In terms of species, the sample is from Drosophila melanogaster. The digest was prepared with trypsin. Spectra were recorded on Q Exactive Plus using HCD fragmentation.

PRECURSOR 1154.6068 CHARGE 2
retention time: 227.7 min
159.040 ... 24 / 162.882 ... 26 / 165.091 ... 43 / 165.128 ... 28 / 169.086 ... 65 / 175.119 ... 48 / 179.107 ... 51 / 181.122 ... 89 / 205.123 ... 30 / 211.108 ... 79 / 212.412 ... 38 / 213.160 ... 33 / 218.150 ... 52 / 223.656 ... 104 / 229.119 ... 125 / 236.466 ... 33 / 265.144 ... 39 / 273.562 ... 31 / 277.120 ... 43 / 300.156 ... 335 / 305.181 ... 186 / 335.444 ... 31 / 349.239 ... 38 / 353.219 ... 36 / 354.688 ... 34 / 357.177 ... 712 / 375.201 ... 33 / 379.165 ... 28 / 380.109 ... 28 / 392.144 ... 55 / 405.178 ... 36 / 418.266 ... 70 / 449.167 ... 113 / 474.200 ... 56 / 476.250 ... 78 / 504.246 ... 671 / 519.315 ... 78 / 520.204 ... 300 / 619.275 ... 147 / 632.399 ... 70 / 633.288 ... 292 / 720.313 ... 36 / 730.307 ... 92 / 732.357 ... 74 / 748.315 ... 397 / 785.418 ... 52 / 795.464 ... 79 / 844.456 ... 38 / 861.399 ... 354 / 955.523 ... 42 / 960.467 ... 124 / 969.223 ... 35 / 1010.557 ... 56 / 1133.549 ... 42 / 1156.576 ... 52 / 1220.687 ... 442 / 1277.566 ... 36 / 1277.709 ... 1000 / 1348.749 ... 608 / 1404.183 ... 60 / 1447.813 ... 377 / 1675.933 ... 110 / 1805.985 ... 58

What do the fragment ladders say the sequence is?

Neutral precursor mass: 2307.199 Da, from m/z 1154.6068 at charge 2+.

Stepping through the y ions from the C-terminus, beginning from water plus a proton (19.018):
y2 218.150: +199.132 = maybe A + K; order not shown
y3 305.181: +87.031 = S
y4 418.266: +113.085 = L/I
y5 519.315: +101.049 = T
y6 632.399: +113.084 = L/I
y7 795.464: +163.065 = Y
y9 1010.557: +215.093 = maybe N + T, or Q + S; order not shown
y11 1220.687: +210.130 = maybe L/I + P; order not shown
y12 1277.709: +57.022 = G
y13 1348.749: +71.040 = A
y14 1447.813: +99.064 = V
y16 1675.933: +228.120 = maybe D + L/I, or E + V; order not shown
From the final y ion to the whole peptide (MH+): 632.27 = a gap of unknown composition

b ladder, starting at 1.007 for a proton, read from the N-terminus:
b2 229.119: +228.112 = maybe D + L/I, or E + V, or M + P; order not shown
b3 300.156: +71.037 = A
b4 357.177: +57.021 = G
b5 504.246: +147.069 = F
b6 633.288: +129.042 = E
b7 748.315: +115.027 = D
b8 861.399: +113.084 = L/I
b9 960.467: +99.068 = V

Result: <gap 228.112>AGFEDLVAG<gap 210.130><gap 215.093>YLTLS<gap 199.132>, incomplete where a mass is shown. L stands for leucine or isoleucine, which have the same mass.

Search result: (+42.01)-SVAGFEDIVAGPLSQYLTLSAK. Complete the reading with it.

228.112: (+42.01)-SV, 228.111 by calculation
210.130: PL, 210.137 by calculation
215.093: SQ, 215.091 by calculation
199.132: AK, 199.132 by calculation
Its calculated mass is 2307.200 Da, and the precursor gives 2307.199.

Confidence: confident, 99%
Interpreted peaks: 1277.709 -> y12 | 357.177 -> b4 | 504.246 -> b5 | 1348.749 -> y13 | 1220.687 -> y11 | 748.315 -> b7 | 1447.813 -> y14 | 861.399 -> b8 | 300.156 -> b3 | 633.288 -> b6 | 305.181 -> y3 | 229.119 -> b2 | 960.467 -> b9 | 449.167 -> internal GFED | 1675.933 -> y16 | 730.307 -> b7-H2O | 211.108 -> b2-H2O | 795.464 -> y7 | 476.250 -> a5 | 519.315 -> y5 | 418.266 -> y4 | 632.399 -> y6 | 1010.557 -> y9 | 392.144 -> internal FED | 218.150 -> y2 | 277.120 -> internal FE | 405.178 -> internal AGFE | 213.160 -> internal IV | 375.201 -> internal VAGF